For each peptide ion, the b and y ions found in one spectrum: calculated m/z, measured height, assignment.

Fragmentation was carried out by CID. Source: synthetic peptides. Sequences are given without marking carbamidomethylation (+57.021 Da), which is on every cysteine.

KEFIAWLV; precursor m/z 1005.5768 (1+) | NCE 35
405.213=2.0 b3
518.297=12.0 b4
589.334=14.0 b5
748.439=1.0 y6
775.414=52.0 b6
888.498=100.0 b7

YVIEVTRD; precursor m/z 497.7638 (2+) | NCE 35
263.139=49.0 b2
290.146=5.0 y2
366.698=19.0 y6++
376.223=11.0 b3
391.194=18.0 y3
416.232=1.0 y7++
431.245=26.0 b7++
490.262=20.0 y4
505.266=3.0 b4
604.334=8.0 b5
619.305=33.0 y5
705.382=3.0 b6
732.389=100.0 y6
831.457=2.0 y7
861.483=3.0 b7

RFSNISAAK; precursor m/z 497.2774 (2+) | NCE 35
147.113=13.0 y1
218.150=27.0 y2
289.187=12.0 y3
304.177=2.0 b2
309.672=2.0 b5++
353.188=5.0 b6++
376.219=22.0 y4
388.706=3.0 b7++
391.209=3.0 b3
424.225=4.0 b8++
489.303=100.0 y5
505.252=15.0 b4
603.346=2.0 y6
618.336=25.0 b5
690.378=4.0 y7
705.368=25.0 b6
776.405=77.0 b7
837.446=9.0 y8
847.442=98.0 b8

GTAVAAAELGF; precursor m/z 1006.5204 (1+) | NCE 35
400.219=1.1 b5
471.256=3.3 b6
536.271=3.3 y5
542.293=7.7 b7
607.309=4.4 y6
671.336=30.8 b8
678.346=7.7 y7
777.414=3.3 y8
784.420=100.0 b9
841.441=75.8 b10
848.451=1.1 y9

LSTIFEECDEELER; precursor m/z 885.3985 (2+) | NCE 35
302.171=2.0 b3
304.162=6.0 y2
415.255=5.0 b4
417.246=11.0 y3
546.288=14.0 y4
562.324=4.0 b5
675.331=12.0 y5
678.275=12.0 y10++
691.366=5.0 b6
734.817=9.0 y11++
785.341=18.0 y12++
790.358=19.0 y6
820.409=5.0 b7
828.857=4.0 y13++
950.388=49.0 y7
980.439=2.0 b8
1079.431=67.0 y8
1095.466=7.0 b9
1208.474=72.0 y9
1224.509=5.0 b10
1353.552=7.0 b11
1355.542=100.0 y10
1466.635=5.0 b12
1468.626=7.0 y11
1569.674=2.0 y12
1595.678=6.0 b13

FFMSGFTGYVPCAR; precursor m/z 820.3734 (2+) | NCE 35
295.144=2.0 b2
503.239=100.0 y4
513.217=1.0 b4
570.238=2.0 b5
602.308=21.0 y5
607.785=1.0 y11++
673.305=9.0 y12++
717.307=8.0 b6
746.839=2.0 y13++
765.371=8.0 y6
875.376=3.0 b8
923.440=23.0 y8
1038.439=10.0 b9
1070.509=6.0 y9
1127.530=6.0 y10
1137.507=55.0 b10
1214.562=9.0 y11
1345.603=2.0 y12
1465.628=2.0 b13

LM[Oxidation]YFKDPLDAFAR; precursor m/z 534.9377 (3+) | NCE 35
175.119=1.0 y1
197.116=2.0 y3++
246.156=2.0 y2
261.127=9.0 b2
393.224=7.0 y3
395.216=6.0 y7++
407.694=5.0 b6++
424.190=4.0 b3
452.730=2.0 y8++
456.220=7.0 b7++
464.262=14.0 y4
512.762=18.0 b8++
516.777=13.0 y9++
570.276=10.0 b9++
571.258=3.0 b4
579.289=33.0 y5
590.311=10.0 y10++
605.794=2.0 b10++
671.843=100.0 y11++
679.328=3.0 b11++
692.373=2.0 y6
745.361=10.0 y12++
789.425=5.0 y7
814.380=4.0 b6
904.452=3.0 y8
911.433=3.0 b7

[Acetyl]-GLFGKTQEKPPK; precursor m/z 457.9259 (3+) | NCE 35
213.123=6.0 b2
341.218=5.0 y3
360.192=3.0 b3
387.711=26.0 b7++
414.235=1.0 y7++
452.232=2.0 b8++
469.313=3.0 y4
478.282=2.0 y8++
506.793=42.0 y9++
516.280=2.0 b9++
580.327=100.0 y10++
598.356=2.0 y5
613.332=1.0 b11++
636.869=3.0 y11++
827.462=1.0 y7

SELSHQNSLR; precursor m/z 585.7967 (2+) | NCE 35
175.119=3.0 y1
217.082=6.0 b2
330.166=2.0 b3
341.661=1.0 b6++
375.235=4.0 y3
377.701=11.0 y6++
398.683=1.0 b7++
417.198=4.0 b4
421.217=12.0 y7++
442.199=1.0 b8++
477.759=27.0 y8++
489.278=14.0 y4
542.281=8.0 y9++
554.257=100.0 b5
617.337=21.0 y5
682.315=8.0 b6
754.395=18.0 y6
796.358=3.0 b7
841.427=19.0 y7
883.390=3.0 b8
954.512=5.0 y8
996.474=5.0 b9